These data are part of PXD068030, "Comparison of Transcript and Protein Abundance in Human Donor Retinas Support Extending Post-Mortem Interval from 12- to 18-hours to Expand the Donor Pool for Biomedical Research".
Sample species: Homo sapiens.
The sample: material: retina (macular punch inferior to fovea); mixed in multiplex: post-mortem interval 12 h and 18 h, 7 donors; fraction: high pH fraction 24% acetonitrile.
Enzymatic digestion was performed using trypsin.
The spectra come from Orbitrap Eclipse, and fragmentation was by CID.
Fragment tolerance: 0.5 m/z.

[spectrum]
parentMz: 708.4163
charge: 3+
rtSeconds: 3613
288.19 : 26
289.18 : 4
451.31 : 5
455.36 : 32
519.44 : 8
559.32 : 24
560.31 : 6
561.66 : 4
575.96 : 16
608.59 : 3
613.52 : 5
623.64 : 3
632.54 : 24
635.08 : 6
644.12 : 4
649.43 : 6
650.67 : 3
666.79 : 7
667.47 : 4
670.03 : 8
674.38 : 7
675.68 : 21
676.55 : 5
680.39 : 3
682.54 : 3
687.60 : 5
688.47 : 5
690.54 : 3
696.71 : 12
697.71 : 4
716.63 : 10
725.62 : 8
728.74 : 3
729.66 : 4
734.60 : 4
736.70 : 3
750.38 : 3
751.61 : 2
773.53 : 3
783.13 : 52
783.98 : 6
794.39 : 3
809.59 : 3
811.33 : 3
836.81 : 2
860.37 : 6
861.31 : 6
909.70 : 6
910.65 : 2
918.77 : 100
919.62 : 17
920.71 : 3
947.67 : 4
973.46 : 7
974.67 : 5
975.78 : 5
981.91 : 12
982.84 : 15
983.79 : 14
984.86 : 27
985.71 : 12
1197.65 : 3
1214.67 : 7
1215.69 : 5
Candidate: [+304.2071]-K[+304.2071]GDQILSVN[+0.9840]GVDLR, probability 99%
Monoisotopic mass: 2122.2243 Da
Precursor mass error: +1.3 ppm
Intensity explained: 57%
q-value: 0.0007
Source protein: Disks large homolog 4 (DLG4, P78352)
Location: 355-368
Matched peaks:
b12 2+	918.77
b9 2+	783.13
b3 2+	455.36
y2	288.19
y5	559.32
b6 2+	632.54
b7 2+	675.68
b5 2+	575.96
b8-H2O 2+	716.63
b8 2+	725.62
y9	973.46
y11	1214.67
y6	674.38
y5 M+1	560.31
y8	860.37
y11 M+1	1215.69
y7	773.53
y11-NH3	1197.65